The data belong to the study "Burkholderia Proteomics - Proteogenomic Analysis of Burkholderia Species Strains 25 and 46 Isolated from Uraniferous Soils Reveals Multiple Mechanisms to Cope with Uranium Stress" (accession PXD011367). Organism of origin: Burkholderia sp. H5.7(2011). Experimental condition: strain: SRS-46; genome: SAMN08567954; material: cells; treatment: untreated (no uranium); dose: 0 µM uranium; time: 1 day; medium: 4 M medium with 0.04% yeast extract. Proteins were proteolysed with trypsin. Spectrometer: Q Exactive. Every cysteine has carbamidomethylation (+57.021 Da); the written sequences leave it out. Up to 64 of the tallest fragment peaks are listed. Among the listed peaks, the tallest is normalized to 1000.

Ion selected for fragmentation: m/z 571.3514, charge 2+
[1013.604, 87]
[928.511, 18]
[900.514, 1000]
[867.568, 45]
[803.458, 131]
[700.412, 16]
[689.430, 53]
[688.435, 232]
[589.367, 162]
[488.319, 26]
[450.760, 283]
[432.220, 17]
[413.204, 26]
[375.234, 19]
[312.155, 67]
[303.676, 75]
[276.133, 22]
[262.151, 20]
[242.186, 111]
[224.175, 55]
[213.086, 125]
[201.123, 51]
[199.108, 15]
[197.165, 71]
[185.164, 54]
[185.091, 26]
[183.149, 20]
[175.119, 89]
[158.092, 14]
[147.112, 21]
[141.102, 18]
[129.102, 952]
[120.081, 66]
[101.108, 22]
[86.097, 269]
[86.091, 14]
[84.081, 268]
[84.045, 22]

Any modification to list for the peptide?
None.

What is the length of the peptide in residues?
The peptide has 10 residues.

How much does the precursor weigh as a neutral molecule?
Neutral mass = 2 × (m/z − 1.00728) = 1140.688 Da.

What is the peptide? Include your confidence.
KLPDVTILSR
ID confidence: 0.99

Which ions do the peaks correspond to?
y8 at 900.514 | y8^2 at 450.760 | L/I immonium at 86.097 | K-NH3 immonium at 84.081 | y6 at 688.435 | y5 at 589.367 | y7 at 803.458 | int(PD) at 213.086 | b2 at 242.186 | y1 at 175.119 | y9 at 1013.604 | int(PDV) at 312.155 | b2-H2O at 224.175 | int(VT) at 201.123 | int(PD-CO) at 185.091 | int(PDVT) at 413.204 | y4 at 488.319 | a1 at 101.108 | y2 at 262.151 | y3 at 375.234 | y1-NH3 at 158.092

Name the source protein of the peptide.
Sarcosine oxidase subunit alpha (VL15_00875, A0A0J5XGZ2, Burkholderia cepacia), residues 232 to 241; the same sequence is also encoded elsewhere (other genes: 13).